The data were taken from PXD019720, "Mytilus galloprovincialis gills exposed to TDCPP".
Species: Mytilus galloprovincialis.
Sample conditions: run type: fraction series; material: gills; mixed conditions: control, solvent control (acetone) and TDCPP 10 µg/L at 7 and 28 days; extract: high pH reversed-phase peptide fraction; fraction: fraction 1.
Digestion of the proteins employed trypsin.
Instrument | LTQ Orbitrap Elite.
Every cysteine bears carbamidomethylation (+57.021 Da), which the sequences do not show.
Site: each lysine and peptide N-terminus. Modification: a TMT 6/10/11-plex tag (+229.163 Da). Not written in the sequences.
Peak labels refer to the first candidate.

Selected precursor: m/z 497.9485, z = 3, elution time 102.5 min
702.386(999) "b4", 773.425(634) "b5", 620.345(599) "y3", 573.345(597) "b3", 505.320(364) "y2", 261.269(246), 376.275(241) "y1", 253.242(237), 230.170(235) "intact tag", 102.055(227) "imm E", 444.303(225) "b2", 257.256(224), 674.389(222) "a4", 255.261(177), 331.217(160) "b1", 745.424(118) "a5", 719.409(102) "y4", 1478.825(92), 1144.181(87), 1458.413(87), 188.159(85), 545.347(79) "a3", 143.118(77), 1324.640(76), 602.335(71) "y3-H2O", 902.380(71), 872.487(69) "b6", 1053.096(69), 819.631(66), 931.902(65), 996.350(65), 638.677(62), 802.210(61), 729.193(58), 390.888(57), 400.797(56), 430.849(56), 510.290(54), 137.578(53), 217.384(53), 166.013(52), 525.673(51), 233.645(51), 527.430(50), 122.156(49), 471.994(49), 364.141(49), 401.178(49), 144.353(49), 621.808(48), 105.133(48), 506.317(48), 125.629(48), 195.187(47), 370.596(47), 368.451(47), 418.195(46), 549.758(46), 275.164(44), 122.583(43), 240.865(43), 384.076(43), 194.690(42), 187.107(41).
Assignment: TIEEAVDEK
Estimated probability: 99%
Runners-up: nothing close
Modified residues: only the fixed ones
Precursor mass error: +0.2 ppm
Explained intensity: 60%
Backbone bonds with an ion: 8 of 8
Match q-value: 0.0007
From protein: Endoplasmic reticulum chaperone BIP (MGAL_10B043700, A0A8B6DZ82)
Protein positions: 643-651
Protein's organism: Mytilus galloprovincialis
Observed mass: 1490.824 Da